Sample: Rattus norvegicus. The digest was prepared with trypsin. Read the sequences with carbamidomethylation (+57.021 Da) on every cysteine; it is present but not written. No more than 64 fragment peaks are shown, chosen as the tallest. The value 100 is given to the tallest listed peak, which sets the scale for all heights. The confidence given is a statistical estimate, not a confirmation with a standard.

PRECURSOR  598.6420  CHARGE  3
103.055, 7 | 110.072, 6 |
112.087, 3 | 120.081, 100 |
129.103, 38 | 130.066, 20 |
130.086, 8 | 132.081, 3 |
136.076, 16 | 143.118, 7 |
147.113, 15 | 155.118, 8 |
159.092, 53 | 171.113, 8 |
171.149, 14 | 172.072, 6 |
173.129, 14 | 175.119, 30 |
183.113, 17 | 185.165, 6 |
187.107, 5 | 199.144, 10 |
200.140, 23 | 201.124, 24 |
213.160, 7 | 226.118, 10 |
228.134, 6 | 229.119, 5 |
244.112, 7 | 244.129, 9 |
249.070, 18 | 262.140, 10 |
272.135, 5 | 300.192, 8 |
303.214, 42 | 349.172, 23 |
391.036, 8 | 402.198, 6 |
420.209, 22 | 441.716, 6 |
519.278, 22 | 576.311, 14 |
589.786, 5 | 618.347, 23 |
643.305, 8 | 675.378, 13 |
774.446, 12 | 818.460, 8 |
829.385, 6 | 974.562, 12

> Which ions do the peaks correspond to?
y_1: 147.11
y_2: 262.14
y_3: 349.17
y_4: 420.21
y_5: 519.28
y_6: 618.35
y_8: 818.46
y_10^2: 576.31
b_2: 244.13
b_6: 643.31
b_7: 829.39
y_1-18: 129.10
y_1-17: 130.09
y_4-18: 402.20
b_2-18: 226.12
internal VA-28: 143.12
internal VA: 171.11
internal VV-28: 171.15
internal NG: 172.07
internal SI-28: 173.13
internal SI-18: 183.11
internal IV-28: 185.17
internal VV: 199.14
internal LN-28: 200.14
internal SI: 201.12
internal IV: 213.16
internal LN: 228.13
internal SIV: 300.19
imm F: 120.08
imm W: 159.09

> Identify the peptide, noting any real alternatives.
- DKLNGDWFSIVVASDK (99%)

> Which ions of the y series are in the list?
y1, y2, y3, y4, y5, y6, y8 and y10.

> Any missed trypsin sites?
Cleavage did not occur after K2; the total is 1.